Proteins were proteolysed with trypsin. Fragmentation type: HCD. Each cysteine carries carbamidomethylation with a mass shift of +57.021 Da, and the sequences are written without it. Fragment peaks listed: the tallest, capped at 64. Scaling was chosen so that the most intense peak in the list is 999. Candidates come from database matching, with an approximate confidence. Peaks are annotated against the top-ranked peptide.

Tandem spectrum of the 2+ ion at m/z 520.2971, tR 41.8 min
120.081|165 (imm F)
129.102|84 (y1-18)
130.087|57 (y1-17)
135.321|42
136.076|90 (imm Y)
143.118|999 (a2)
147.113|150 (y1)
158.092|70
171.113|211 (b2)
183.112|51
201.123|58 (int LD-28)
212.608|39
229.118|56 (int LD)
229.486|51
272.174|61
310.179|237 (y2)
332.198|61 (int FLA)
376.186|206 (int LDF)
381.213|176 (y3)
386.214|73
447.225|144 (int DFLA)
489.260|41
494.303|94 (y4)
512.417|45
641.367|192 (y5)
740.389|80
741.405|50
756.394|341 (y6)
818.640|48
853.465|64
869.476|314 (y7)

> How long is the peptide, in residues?
9 residues in total.

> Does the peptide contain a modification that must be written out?
None to report.

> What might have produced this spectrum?
GLLDFLAYK
Reliability: 99%

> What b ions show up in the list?
b2.

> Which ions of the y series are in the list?
y1, y2, y3, y4, y5, y6 and y7.

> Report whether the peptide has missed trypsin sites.
None present.